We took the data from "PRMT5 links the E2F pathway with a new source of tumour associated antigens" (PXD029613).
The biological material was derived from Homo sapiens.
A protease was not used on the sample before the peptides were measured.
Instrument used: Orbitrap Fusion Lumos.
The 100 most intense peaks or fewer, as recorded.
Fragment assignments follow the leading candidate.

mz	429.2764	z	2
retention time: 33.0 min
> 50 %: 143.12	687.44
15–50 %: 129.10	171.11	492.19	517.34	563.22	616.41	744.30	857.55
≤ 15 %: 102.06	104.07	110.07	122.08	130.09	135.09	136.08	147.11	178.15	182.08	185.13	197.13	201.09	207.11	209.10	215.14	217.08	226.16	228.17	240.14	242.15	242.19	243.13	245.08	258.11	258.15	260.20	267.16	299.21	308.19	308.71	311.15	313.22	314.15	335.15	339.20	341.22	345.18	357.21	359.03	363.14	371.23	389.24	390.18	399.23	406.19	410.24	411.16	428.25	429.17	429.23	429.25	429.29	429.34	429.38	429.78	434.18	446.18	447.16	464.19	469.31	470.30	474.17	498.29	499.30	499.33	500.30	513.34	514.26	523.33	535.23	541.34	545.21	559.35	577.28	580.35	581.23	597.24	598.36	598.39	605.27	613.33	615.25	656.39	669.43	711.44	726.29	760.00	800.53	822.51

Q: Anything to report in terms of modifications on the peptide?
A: No, none.

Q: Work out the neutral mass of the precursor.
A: In daltons, 856.538, from (m/z − 1.00728) × 2.

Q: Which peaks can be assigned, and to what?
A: [(102.06, "Imm-E"), (129.10, "y1-H2O"), (130.09, "y1-NH3"), (143.12, "a2"), (147.11, "y1"), (171.11, "b2"), (185.13, "int LA"), (215.14, "int EL-CO"), (226.16, "b5-H2O++"), (228.17, "int VK"), (240.14, "int KE-H2O"), (242.15, "b3"), (242.19, "y2-H2O"), (243.13, "int EL"), (258.15, "int KE"), (260.20, "y2"), (299.21, "int AVK"), (308.71, "y5++"), (313.22, "a4"), (339.20, "int VKE-H2O"), (341.22, "b4"), (357.21, "int VKE"), (371.23, "y3-H2O"), (389.24, "y3"), (428.25, "int AVKE"), (429.25, "int AVKE M+1"), (469.31, "b5"), (470.30, "int VKEL"), (499.33, "y4-H2O"), (517.34, "y4"), (580.35, "b6-H2O"), (598.36, "b6"), (598.39, "y5-H2O"), (616.41, "y5"), (669.43, "y6-H2O"), (687.44, "y6"), (711.44, "b7"), (800.53, "y7"), (857.55, "precursor")]

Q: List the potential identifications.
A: GLAVKELK
Est. probability: 99%